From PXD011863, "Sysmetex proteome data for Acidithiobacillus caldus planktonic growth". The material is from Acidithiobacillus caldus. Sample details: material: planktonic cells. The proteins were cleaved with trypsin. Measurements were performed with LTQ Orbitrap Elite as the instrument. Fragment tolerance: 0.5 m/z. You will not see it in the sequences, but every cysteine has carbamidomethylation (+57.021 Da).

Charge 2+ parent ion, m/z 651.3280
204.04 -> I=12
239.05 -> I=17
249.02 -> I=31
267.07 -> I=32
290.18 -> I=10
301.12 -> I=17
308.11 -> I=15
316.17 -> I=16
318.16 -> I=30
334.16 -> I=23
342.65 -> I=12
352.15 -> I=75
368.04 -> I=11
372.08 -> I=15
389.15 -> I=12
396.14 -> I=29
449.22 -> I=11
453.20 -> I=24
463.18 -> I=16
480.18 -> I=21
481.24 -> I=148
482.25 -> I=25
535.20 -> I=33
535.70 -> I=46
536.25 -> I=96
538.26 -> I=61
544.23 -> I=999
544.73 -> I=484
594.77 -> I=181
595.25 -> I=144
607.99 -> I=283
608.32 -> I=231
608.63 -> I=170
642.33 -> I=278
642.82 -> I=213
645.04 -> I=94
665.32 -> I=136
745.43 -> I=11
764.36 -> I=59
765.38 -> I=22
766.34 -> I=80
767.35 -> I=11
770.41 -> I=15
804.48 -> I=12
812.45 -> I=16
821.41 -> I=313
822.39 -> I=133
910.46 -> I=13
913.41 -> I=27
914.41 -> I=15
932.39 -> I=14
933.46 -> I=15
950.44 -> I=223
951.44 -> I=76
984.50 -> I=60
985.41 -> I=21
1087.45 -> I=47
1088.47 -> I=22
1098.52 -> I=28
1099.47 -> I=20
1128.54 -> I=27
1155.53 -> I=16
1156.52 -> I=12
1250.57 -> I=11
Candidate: ITHEGVEFANGK
P(correct): 99%
PTMs: none; Chemical formula: C57H88N16O19; Theoretical neutral mass: 1300.6412 Da; Cleavages seen: 11 of 11; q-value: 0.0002; Precursor neutral mass: 1300.641 Da; Order not fixed by the main ion series: none
Assigned peaks: 318.16 y3, 334.16 b3-H2O, 352.15 b3, 389.15 y4, 453.20 a4, 481.24 b4, 482.25 b4+i, 535.20 y10-H2O²⁺, 536.25 y5, 538.26 b5, 544.23 y10²⁺, 594.77 y11²⁺, 642.33 precursor-H2O²⁺, 665.32 y6, 764.36 y7, 765.38 y7+i, 766.34 b7, 767.35 b7+i, 821.41 y8, 822.39 y8+i, 913.41 b8, 914.41 b8+i, 950.44 y9, 951.44 y9+i, 984.50 b9, 985.41 b9+i, 1087.45 y10, 1088.47 y10+i, 1098.52 b10, 1099.47 b10+i, 1155.53 b11, 1156.52 b11+i